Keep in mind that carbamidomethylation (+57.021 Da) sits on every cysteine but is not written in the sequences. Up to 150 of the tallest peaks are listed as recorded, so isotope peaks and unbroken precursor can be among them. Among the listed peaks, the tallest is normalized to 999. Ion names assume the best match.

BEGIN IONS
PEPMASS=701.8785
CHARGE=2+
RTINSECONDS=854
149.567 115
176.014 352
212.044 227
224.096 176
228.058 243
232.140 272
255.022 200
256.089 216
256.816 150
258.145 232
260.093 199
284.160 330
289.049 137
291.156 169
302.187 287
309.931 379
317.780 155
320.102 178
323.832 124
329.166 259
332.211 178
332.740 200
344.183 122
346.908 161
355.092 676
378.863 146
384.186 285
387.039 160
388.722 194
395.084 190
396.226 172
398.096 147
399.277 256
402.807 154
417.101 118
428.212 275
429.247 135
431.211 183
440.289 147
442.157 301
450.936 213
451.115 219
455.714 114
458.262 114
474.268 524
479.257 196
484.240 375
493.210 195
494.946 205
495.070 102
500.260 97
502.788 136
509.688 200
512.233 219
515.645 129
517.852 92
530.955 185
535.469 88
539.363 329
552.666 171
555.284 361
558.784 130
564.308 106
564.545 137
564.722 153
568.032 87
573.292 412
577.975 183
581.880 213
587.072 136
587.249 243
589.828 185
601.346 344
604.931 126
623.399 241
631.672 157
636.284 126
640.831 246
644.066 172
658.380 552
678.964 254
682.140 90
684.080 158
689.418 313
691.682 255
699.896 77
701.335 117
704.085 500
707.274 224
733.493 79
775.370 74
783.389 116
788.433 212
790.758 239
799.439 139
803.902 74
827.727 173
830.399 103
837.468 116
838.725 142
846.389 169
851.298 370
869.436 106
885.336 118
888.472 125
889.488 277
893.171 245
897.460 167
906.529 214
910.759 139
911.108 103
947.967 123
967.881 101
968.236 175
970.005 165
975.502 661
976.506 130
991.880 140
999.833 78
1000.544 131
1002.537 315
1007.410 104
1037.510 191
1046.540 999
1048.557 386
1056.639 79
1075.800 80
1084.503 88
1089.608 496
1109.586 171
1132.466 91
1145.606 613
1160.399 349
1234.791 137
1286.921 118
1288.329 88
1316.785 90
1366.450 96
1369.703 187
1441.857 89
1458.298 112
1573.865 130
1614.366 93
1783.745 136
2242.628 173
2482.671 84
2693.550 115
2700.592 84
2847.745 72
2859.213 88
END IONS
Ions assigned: 232.140 y2, 474.268 y4, 658.380 y6, 888.472 y8, 975.502 y9, 1046.540 y10, 1145.606 y11, 258.145 b3, 479.257 y9-H2O++, 564.308 y11-H2O++, 976.506 y9 M+1
Candidate: GTVVASTELAIEGR
Reliability: highly likely, 90%
Modifications: none; Calculated mass: 1401.7464 Da; Mass error: -2.8 ppm; Share of listed intensity explained: 15%; Backbone bonds with an ion: 7 of 13; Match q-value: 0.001; Protein match: Transducer protein Htr6 (htr6, B0R461); Position in protein: 126-139; Organism: Halobacterium salinarum; Stretches of unproven order: G1-V3, T7-E8, L9-A10, I11-E12, G13-R14

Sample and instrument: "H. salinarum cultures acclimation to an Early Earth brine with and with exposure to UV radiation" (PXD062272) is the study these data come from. The biological material was derived from Halobacterium salinarum NRC-1. Experimental condition: strain: NRC-1; material: cell envelope extract; extract: cell envelope proteins, tryptic digest. The digesting enzyme was trypsin. The mass spectrometer used for acquisition was maXis.